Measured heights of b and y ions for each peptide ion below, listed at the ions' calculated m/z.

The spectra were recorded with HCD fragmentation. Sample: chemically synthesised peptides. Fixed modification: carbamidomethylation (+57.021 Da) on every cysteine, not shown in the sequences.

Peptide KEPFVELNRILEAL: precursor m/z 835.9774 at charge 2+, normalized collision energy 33
- [132.102, 298] [y1]
- [203.139, 245] [y2]
- [258.145, 351] [b2]
- [332.182, 35] [y3]
- [355.198, 35] [b3]
- [471.293, 70] [y8++]
- [502.266, 53] [b4]
- [557.306, 123] [b9++]
- [601.334, 158] [b5]
- [613.848, 53] [b10++]
- [670.390, 123] [b11++]
- [707.409, 456] [y12++]
- [714.451, 53] [y6]
- [734.912, 193] [b12++]
- [770.430, 193] [b13++]
- [828.494, 351] [y7]
- [941.578, 438] [y8]
- [1070.620, 789] [y9]
- [1113.605, 35] [b9]
- [1169.689, 579] [y10]
- [1316.757, 245] [y11]
- [1413.810, 999] [y12]
- [1542.853, 53] [y13]

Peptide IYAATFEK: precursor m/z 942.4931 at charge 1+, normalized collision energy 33
- [147.113, 280] [y1]
- [276.155, 410] [y2]
- [277.155, 809] [b2]
- [348.192, 969] [b3]
- [419.229, 190] [b4]
- [423.224, 969] [y3]
- [520.277, 150] [b5]
- [524.271, 999] [y4]
- [595.309, 579] [y5]
- [666.346, 629] [y6]
- [667.345, 70] [b6]
- [796.388, 50] [b7]
- [829.409, 270] [y7]

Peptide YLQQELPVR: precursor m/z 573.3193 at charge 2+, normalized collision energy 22
- [175.119, 80] [y1]
- [274.187, 20] [y2]
- [277.155, 470] [b2]
- [371.240, 869] [y3]
- [405.213, 330] [b3]
- [435.246, 999] [y7++]
- [484.324, 340] [y4]
- [491.788, 200] [y8++]
- [533.272, 100] [b4]
- [613.367, 340] [y5]
- [662.314, 150] [b5]
- [741.425, 599] [y6]
- [775.398, 180] [b6]
- [869.484, 559] [y7]
- [971.520, 20] [b8]
- [982.568, 30] [y8]

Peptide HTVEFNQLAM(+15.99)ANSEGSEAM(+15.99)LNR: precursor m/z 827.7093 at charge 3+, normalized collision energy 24
- [175.119, 130] [y1]
- [239.114, 120] [b2]
- [289.162, 210] [y2]
- [338.182, 70] [b3]
- [364.672, 50] [b6++]
- [402.246, 230] [y3]
- [428.701, 420] [b7++]
- [467.225, 170] [b4]
- [485.243, 490] [b8++]
- [520.762, 639] [b9++]
- [549.281, 200] [y4]
- [555.248, 80] [y10++]
- [594.279, 659] [b10++]
- [612.270, 100] [y11++]
- [614.293, 170] [b5]
- [620.318, 420] [y5]
- [629.798, 160] [b11++]
- [647.788, 70] [y12++]
- [686.819, 100] [b12++]
- [728.336, 190] [b6]
- [730.335, 420] [b13++]
- [749.361, 260] [y6]
- [756.825, 150] [y14++]
- [794.857, 20] [b14++]
- [813.367, 70] [y15++]
- [823.367, 50] [b15++]
- [836.393, 320] [y7]
- [856.395, 689] [b7]
- [866.883, 50] [b16++]
- [877.396, 30] [y16++]
- [893.415, 999] [y8]
- [966.923, 40] [b18++]
- [969.479, 609] [b8]
- [1022.457, 470] [y9]
- [1040.516, 589] [b9]
- [1109.489, 490] [y10]
- [1187.551, 300] [b10]
- [1223.532, 420] [y11]
- [1258.589, 200] [b11]
- [1294.569, 290] [y12]
- [1372.631, 110] [b12]
- [1441.605, 170] [y13]
- [1459.663, 50] [b13]
- [1512.642, 140] [y14]

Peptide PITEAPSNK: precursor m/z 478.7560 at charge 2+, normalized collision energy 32
- [147.113, 60] [y1]
- [211.144, 380] [b2]
- [261.156, 90] [y2]
- [312.192, 90] [b3]
- [348.188, 40] [y3]
- [441.234, 60] [b4]
- [445.241, 659] [y4]
- [512.271, 70] [b5]
- [516.278, 330] [y5]
- [645.320, 120] [y6]
- [746.368, 999] [y7]
- [859.452, 220] [y8]

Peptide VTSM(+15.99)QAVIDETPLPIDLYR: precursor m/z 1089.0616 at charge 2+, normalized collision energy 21
- [175.119, 120] [y1]
- [338.182, 80] [y2]
- [451.266, 60] [y3]
- [566.293, 220] [y4]
- [634.286, 40] [b6]
- [733.355, 80] [b7]
- [776.430, 759] [y6]
- [846.439, 80] [b8]
- [945.487, 80] [y16++]
- [961.466, 100] [b9]
- [986.567, 999] [y8]
- [989.004, 180] [y17++]
- [1039.527, 140] [y18++]
- [1087.615, 519] [y9]
- [1090.509, 300] [b10]
- [1191.556, 340] [b11]
- [1216.657, 200] [y10]
- [1331.684, 100] [y11]
- [1401.693, 280] [b13]
- [1444.768, 200] [y12]
- [1543.837, 80] [y13]
- [1611.830, 80] [b15]
- [1742.932, 80] [y15]
- [1839.941, 60] [b17]

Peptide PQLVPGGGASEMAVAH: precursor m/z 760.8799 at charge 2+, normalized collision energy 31
- [156.077, 170] [y1]
- [226.119, 659] [b2]
- [227.114, 100] [y2]
- [326.182, 30] [y3]
- [339.203, 999] [b3]
- [397.219, 30] [y4]
- [438.271, 300] [b4]
- [528.260, 40] [y5]
- [542.248, 50] [y12++]
- [657.302, 10] [y6]
- [744.334, 20] [y7]
- [872.393, 10] [y9]
- [929.415, 50] [y10]
- [986.436, 30] [y11]
- [1083.489, 519] [y12]
- [1182.557, 40] [y13]
- [1295.641, 30] [y14]

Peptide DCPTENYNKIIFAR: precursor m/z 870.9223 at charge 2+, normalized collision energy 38
- [175.119, 999] [y1]
- [246.156, 380] [y2]
- [276.065, 619] [b2]
- [393.224, 529] [y3]
- [506.309, 689] [y4]
- [619.393, 679] [y5]
- [733.394, 230] [y12++]
- [747.488, 320] [y6]
- [861.531, 749] [y7]
- [1024.594, 689] [y8]
- [1138.637, 709] [y9]
- [1267.679, 420] [y10]
- [1368.727, 340] [y11]
- [1465.780, 559] [y12]

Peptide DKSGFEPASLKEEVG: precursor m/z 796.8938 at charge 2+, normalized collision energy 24
- [175.108, 60] [y2]
- [244.129, 190] [b2]
- [304.150, 20] [y3]
- [331.161, 100] [b3]
- [388.183, 40] [b4]
- [433.193, 40] [y4]
- [465.251, 10] [y9++]
- [535.251, 140] [b5]
- [561.288, 140] [y5]
- [645.322, 140] [b12++]
- [664.294, 519] [b6]
- [674.372, 50] [y6]
- [709.844, 719] [b13++]
- [739.380, 240] [y14++]
- [759.378, 999] [b14++]
- [761.404, 80] [y7]
- [832.384, 110] [b8]
- [919.416, 70] [b9]
- [929.494, 539] [y9]
- [1032.500, 150] [b10]
- [1058.536, 110] [y10]
- [1160.595, 90] [b11]
- [1205.605, 30] [y11]
- [1262.626, 110] [y12]
- [1289.637, 50] [b12]
- [1349.658, 220] [y13]
- [1418.680, 40] [b13]

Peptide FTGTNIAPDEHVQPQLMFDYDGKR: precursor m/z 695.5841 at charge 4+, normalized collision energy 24
- [175.119, 32] [y1]
- [180.621, 11] [y3++]
- [238.135, 11] [y4++]
- [249.123, 379] [b2]
- [306.145, 21] [b3]
- [319.666, 74] [y5++]
- [360.235, 53] [y3]
- [377.180, 21] [y6++]
- [407.193, 53] [b4]
- [450.714, 84] [y7++]
- [475.262, 53] [y4]
- [516.234, 84] [y8++]
- [521.235, 53] [b5]
- [572.776, 42] [y9++]
- [592.273, 21] [b11++]
- [621.633, 168] [y15+++]
- [634.320, 126] [b6]
- [638.326, 95] [y5]
- [685.332, 252] [y11++]
- [692.327, 558] [y17+++]
- [705.357, 53] [b7]
- [705.836, 32] [b13++]
- [716.006, 999] [y18+++]
- [749.361, 53] [y12++]
- [753.353, 137] [y6]
- [753.700, 147] [y19+++]
- [754.362, 189] [b14++]
- [791.715, 210] [y20+++]
- [798.896, 53] [y13++]
- [818.392, 84] [b15++]
- [825.397, 63] [y21+++]
- [844.404, 431] [y22+++]
- [867.425, 63] [y14++]
- [874.934, 74] [b16++]
- [878.087, 105] [y23+++]
- [900.421, 242] [y7]
- [917.436, 42] [b9]
- [931.946, 42] [y15++]
- [940.454, 32] [b17++]
- [989.460, 32] [y16++]
- [1031.462, 95] [y8]
- [1037.986, 526] [y17++]
- [1073.505, 368] [y18++]
- [1130.047, 32] [y19++]
- [1144.546, 53] [y9]
- [1187.068, 21] [y20++]
- [1369.657, 42] [y11]
- [1410.665, 21] [b13]

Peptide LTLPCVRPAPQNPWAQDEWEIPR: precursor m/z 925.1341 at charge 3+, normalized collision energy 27
- [175.119, 30] [y1]
- [215.139, 170] [b2]
- [272.172, 250] [y2]
- [385.256, 90] [y3]
- [514.298, 60] [y4]
- [536.757, 10] [y8++]
- [617.342, 20] [b11++]
- [674.364, 90] [b12++]
- [700.378, 90] [y5]
- [713.841, 380] [y11++]
- [722.890, 40] [b13++]
- [770.863, 40] [y12++]
- [815.930, 20] [b14++]
- [829.420, 110] [y6]
- [840.476, 50] [b7]
- [851.448, 50] [b15++]
- [883.418, 80] [y14++]
- [944.447, 160] [y7]
- [967.463, 40] [y16++]
- [1008.566, 90] [b9]
- [1037.512, 20] [b18++]
- [1045.514, 60] [y17++]
- [1072.506, 220] [y8]
- [1095.048, 20] [y18++]
- [1130.552, 20] [b19++]
- [1143.543, 320] [y9]
- [1175.063, 40] [y19++]
- [1195.073, 20] [b20++]
- [1223.590, 999] [y20++]
- [1233.677, 50] [b11]
- [1280.132, 100] [y21++]
- [1329.622, 80] [y10]
- [1330.656, 90] [y22++]
- [1347.720, 180] [b12]
- [1426.675, 180] [y11]
- [1540.718, 30] [y12]

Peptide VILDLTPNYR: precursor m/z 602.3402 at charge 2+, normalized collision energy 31
- [175.119, 30] [y1]
- [213.160, 480] [b2]
- [326.244, 30] [b3]
- [338.182, 10] [y2]
- [441.271, 80] [b4]
- [549.278, 420] [y4]
- [650.326, 330] [y5]
- [763.410, 400] [y6]
- [878.437, 559] [y7]
- [991.521, 999] [y8]
- [1104.605, 40] [y9]

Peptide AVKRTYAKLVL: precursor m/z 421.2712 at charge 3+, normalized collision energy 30
- [132.102, 440] [y1]
- [171.113, 190] [b2]
- [231.170, 240] [y2]
- [360.214, 30] [b6++]
- [395.732, 40] [b7++]
- [404.252, 30] [y7++]
- [459.780, 629] [b8++]
- [482.303, 70] [y8++]
- [516.322, 999] [b9++]
- [546.350, 699] [y9++]
- [565.856, 290] [b10++]
- [595.885, 180] [y10++]
- [719.420, 80] [b6]
- [790.457, 170] [b7]
- [807.497, 110] [y7]
- [918.552, 130] [b8]

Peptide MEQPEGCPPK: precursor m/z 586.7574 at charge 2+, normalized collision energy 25
- [147.113, 20] [y1]
- [244.166, 20] [y2]
- [261.090, 240] [b2]
- [341.218, 210] [y3]
- [389.149, 350] [b3]
- [392.687, 60] [y7++]
- [456.716, 110] [y8++]
- [521.237, 30] [y9++]
- [558.270, 80] [y5]
- [687.313, 40] [y6]
- [784.366, 999] [y7]
- [832.296, 20] [b7]
- [912.424, 110] [y8]
- [1041.467, 30] [y9]